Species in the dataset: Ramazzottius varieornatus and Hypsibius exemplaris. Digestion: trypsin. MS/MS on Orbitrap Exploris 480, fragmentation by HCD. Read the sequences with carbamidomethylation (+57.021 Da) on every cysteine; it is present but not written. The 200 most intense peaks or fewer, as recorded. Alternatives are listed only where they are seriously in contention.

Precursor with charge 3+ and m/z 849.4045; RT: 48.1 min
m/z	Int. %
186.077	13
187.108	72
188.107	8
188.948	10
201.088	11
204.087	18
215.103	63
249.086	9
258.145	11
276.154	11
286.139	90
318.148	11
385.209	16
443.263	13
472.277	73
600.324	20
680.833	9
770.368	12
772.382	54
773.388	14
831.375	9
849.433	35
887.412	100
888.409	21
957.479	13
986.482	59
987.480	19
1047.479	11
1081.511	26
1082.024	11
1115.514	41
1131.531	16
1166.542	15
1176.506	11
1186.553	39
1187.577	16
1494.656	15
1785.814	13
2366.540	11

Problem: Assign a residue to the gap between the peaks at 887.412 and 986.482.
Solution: The peaks are 99.070 apart, matching valine (V) with residue mass 99.068.

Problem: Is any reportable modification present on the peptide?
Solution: Yes (oxidation on M5).

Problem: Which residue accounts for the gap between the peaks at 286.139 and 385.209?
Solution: Peak-to-peak difference 99.070; matches valine (V), residue mass 99.068.

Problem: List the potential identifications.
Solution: DVAVM[Oxidation]TKPETNGTAEVDGDQPVEK [high, 99%]

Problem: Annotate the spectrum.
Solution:
| m/z | ion |
|---|---|
| 276.154 | y2 +EK |
| 472.277 | y4 +PV |
| 772.382 | y7 +GDQ |
| 887.412 | y8 +D |
| 986.482 | y9 +V |
| 1115.514 | y10 +E |
| 1186.553 | y11 +A |
| 1785.814 | y17 |
| 1081.511 | y20^2 +M[Oxidation]TK |
| 1166.542 | y22^2 +AV |
| 215.103 | b2 +DV |
| 286.139 | b3 +A |
| 385.209 | b4 +V |
| 680.833 | b13^2 |
| 187.108 | a2 |
| 258.145 | a3 |
| 201.088 | int. AE |
| 318.148 | int. AVM[Oxidation] |
| 773.388 | y7 iso1 |
| 888.409 | y8 iso1 |
| 987.480 | y9 iso1 |

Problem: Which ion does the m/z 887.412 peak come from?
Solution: m/z 887.412 = y8; the last 8 residues (DGDQPVEK), charge 1+.

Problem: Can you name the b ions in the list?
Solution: b2, b3, b4 and b13.

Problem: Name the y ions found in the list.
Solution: y2, y4, y7, y8, y9, y10, y11, y17, y20 and y22.

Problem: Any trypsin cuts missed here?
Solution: No.